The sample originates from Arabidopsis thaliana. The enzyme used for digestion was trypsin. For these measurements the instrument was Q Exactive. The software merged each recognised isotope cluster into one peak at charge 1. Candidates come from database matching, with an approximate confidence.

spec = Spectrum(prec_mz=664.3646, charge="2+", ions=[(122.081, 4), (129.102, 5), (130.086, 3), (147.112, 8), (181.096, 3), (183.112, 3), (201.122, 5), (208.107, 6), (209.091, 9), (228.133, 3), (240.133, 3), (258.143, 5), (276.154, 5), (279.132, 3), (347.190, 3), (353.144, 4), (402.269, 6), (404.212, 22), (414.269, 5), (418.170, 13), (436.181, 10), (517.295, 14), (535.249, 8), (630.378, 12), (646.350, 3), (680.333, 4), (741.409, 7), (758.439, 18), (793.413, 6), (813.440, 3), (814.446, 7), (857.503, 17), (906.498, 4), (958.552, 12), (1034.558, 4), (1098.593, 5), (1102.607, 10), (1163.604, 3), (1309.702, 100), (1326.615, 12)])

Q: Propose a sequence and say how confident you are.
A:
1. QPGSTVQILGAEK | very high

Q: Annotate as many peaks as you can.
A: 404.212 y4; 758.439 y7; 857.503 y8; 517.295 y5; 958.552 y9; 630.378 y6; 1102.607 y11; 209.091 b2-17; 147.112 y1; 741.409 y7-17; 208.107 b2-18; 793.413 b8-18; 258.143 y2-18; 201.122 int TV; 129.102 y1-18; 276.154 y2; 680.333 b7-18; 906.498 b9-18; 1034.558 b11-18; 353.144 b4-17; 183.112 int TV-18; 130.086 y1-17; 347.190 y3; 1163.604 b12-18; 228.133 int VQ

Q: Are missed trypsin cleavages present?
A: Zero missed sites.

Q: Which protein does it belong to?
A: Probable nucleolar protein 5-1 (NOP5-1, O04658), residues 309 to 321; it is shared, with other genes numbering 4.

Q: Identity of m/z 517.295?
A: m/z 517.295 is due to y5, that is, the last 5 residues (LGAEK), charge 1+.